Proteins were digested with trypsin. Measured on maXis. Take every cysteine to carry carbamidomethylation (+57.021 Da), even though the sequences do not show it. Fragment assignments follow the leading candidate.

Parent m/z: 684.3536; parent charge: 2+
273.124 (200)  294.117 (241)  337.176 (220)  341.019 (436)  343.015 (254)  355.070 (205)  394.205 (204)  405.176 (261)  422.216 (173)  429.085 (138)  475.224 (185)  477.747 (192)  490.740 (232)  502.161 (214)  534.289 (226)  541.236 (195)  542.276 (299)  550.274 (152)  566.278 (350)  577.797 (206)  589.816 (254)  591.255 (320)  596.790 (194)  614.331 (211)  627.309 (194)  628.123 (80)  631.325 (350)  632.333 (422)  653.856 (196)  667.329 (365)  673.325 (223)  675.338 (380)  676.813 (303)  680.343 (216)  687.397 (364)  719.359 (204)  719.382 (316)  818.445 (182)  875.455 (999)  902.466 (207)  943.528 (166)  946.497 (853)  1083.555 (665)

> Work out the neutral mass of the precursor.
The expression (m/z − 1.00728) × 2 evaluates to 1366.693 Da.

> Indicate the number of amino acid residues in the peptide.
14 residues.

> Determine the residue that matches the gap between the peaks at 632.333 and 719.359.
Difference 87.026, in line with serine (S) (residue mass 87.032).

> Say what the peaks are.
| m/z | ion |
|---|---|
| 875.455 | y9 |
| 946.497 | y10 |
| 1083.555 | y11 |
| 632.333 | y6 |
| 675.338 | precursor-H2O++ |
| 631.325 | b7-H2O |
| 542.276 | y11++ |
| 614.331 | y6-H2O |
| 577.797 | y12++ |
| 719.359 | y7 |
| 273.124 | y2-NH3 |
| 818.445 | y8 |
| 422.216 | b4 |
| 550.274 | b6 |

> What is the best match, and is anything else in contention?
1. NVAHAGVSVGSVDR - 99%

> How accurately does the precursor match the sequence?
Theoretical m/z 684.3549; mass error -2.0 ppm.